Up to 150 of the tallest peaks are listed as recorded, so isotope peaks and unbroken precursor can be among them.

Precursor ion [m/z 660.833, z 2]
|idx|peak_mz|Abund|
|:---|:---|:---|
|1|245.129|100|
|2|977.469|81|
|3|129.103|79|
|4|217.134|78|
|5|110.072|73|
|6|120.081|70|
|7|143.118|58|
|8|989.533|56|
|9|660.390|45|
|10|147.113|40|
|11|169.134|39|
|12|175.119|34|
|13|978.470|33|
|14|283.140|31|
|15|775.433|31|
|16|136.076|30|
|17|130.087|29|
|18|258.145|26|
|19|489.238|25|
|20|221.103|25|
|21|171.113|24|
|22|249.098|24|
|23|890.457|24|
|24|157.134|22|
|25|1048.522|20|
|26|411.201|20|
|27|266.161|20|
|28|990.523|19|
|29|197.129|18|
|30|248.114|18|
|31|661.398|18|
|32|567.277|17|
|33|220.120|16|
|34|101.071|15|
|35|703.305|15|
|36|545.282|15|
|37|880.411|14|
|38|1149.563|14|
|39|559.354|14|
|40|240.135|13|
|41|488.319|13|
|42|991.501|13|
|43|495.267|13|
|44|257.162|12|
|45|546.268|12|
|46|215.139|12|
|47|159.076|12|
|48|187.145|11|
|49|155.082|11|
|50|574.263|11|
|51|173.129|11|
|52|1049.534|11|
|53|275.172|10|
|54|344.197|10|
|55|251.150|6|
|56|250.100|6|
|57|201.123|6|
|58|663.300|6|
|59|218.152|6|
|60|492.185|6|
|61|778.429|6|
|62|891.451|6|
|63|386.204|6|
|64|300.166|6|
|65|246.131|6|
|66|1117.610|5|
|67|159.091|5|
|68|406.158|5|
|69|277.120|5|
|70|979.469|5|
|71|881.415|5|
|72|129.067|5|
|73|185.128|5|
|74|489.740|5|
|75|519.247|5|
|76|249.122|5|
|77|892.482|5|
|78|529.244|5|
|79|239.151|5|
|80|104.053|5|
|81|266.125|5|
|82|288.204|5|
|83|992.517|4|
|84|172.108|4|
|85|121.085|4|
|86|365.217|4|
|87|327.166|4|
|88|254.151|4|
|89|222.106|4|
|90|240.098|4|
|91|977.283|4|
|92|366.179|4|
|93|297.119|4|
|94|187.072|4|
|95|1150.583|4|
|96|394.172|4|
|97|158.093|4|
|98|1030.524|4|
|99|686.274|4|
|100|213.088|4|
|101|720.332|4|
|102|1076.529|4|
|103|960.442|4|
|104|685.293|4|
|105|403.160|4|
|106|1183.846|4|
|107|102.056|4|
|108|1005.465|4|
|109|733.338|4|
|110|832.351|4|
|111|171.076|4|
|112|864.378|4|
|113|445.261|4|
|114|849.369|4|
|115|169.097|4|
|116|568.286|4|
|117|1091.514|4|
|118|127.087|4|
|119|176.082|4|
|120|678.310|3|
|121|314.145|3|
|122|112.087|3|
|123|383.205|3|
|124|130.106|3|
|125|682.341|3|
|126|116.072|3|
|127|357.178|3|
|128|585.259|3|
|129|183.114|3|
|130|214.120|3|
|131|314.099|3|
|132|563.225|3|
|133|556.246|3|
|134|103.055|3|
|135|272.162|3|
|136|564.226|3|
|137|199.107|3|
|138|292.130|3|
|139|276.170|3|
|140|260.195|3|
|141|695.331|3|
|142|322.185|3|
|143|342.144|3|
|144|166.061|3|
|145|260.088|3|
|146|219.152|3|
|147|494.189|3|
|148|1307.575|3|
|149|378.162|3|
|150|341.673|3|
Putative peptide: FPVPGQQYEQK [confident, 99%]
Molecular formula: C61H89N15O18
Taxon: Neurospora crassa
Neutral mass: 1319.651 Da
Stretches of unproven order: F1-P2, G5-Q6, Y8-E9
Ion assignments:
b2: 245.129
y8: 977.469
y1-18: 129.103
a2: 217.134
F immonium: 120.081
y1: 147.113
y8 isotope: 978.470
internal-PGQ: 283.140
Y immonium: 136.076
y1-17: 130.087
y2-17: 258.145
y8^2: 489.238
internal-PGQQ: 411.201
y4: 567.277
Q immonium: 101.071
internal-PGQQYE: 703.305
y7: 880.411
y2-18: 257.162
internal-PGQQY: 574.263
y2: 275.172
b3: 344.197
y3-18: 386.204
b2 isotope: 246.131
y8 2nd isotope: 979.469
y7 isotope: 881.415
y8^2 isotope: 489.740
F immonium isotope: 121.085
internal-VPG: 254.151
y9: 1076.529
y8-17: 960.442
E immonium: 102.056
y5-17: 678.310
internal-GQQ: 314.145
y1-18 isotope: 130.106
y5: 695.331

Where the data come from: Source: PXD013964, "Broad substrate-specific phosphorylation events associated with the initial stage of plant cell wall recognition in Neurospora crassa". Organism of origin: Neurospora crassa. The sample: strain: FGSC 2489; genotype: wild type; medium: Vogel's salts, pre-grown on 2% sucrose; treatment: D-galacturonic acid + L-rhamnose; dose: 1 mM each; time: 2 minute. Digested with trypsin. The instrument in this experiment was Q Exactive.